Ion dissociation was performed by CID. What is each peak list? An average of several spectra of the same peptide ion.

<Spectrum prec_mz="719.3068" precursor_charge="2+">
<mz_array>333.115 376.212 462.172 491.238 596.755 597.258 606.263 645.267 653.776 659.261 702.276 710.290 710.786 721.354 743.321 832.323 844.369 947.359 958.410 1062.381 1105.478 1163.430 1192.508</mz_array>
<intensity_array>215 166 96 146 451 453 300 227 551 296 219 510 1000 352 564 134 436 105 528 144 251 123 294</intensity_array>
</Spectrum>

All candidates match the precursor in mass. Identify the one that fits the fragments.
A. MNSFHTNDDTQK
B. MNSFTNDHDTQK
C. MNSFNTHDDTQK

The answer is C, MNSFNTHDDTQK.

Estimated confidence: 99%
Peaks accounted for: 333.115 (b3), 376.212 (y3), 462.172 (b4-H2O), 491.238 (y4), 596.755 (y10^2), 597.258 (y10^2 13C), 606.263 (y5), 645.267 (y11-NH3^2), 653.776 (y11^2), 710.290 (precursor-H2O^2), 710.786 (precursor-NH3^2), 743.321 (y6), 832.323 (b7), 844.369 (y7), 947.359 (b8), 958.410 (y8), 1062.381 (b9), 1105.478 (y9), 1163.430 (b10), 1192.508 (y10)